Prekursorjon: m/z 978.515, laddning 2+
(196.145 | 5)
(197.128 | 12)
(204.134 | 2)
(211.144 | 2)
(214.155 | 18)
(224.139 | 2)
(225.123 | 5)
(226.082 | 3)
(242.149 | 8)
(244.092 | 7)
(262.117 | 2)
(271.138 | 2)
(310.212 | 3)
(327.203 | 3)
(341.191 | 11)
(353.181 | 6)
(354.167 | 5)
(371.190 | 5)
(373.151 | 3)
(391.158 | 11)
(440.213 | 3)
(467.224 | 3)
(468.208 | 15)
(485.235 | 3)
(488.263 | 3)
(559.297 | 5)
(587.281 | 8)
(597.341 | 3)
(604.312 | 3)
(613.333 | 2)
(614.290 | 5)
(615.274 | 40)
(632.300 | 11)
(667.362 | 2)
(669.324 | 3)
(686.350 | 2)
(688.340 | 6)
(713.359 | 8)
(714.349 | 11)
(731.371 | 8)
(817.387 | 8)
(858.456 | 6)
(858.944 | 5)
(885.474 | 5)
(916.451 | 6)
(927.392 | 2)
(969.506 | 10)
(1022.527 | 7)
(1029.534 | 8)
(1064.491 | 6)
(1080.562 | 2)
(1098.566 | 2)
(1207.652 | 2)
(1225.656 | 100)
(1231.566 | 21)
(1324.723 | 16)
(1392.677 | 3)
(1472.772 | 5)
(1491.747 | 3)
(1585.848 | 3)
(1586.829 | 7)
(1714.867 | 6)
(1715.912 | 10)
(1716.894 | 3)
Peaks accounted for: 204.134 y2+, 341.191 y3+, 488.263 y4+, 559.297 y5+, 688.340 y6+, 817.387 y7+, 916.451 y8+, 1029.534 y9+, 1225.656 y11+, 613.333 y11++, 1324.723 y12+, 1714.867 y15+, 242.149 b2+, 371.190 b3+, 485.235 b4+, 632.300 b5+, 731.371 b6+, 1207.652 y11-H2O+, 224.139 b2-H2O+, 225.123 b2-NH3+, 353.181 b3-H2O+, 354.167 b3-NH3+, 467.224 b4-H2O+, 468.208 b4-NH3+, 614.290 b5-H2O+, 615.274 b5-NH3+, 713.359 b6-H2O+, 714.349 b6-NH3+, 214.155 a2+, 604.312 a5+, 969.506 precursor-H2O++, 197.128 VP internal, 226.082 EN-H2O internal, 244.092 EN internal, 262.117 NF internal, 310.212 PVL internal, 373.151 ENF-H2O internal, 391.158 ENF internal, 667.362 PVLVEE internal
Proposed peptides:
  QIENFVPVLVEEAFHGK 0.99
Modified residues: none
Chemical formula: C91H138N22O26
Species: Homo sapiens
Precursor neutral mass: 1955.015 Da

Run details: Sample organism: Homo sapiens. Sample details: material: peripheral blood mononuclear cell nuclear extract; treatment: none (nuclear proteome); extract: nuclear extract, FASP digest; method: label-free, SAX fractionation; fraction: SAX pH 4. Fragmentation was done with HCD.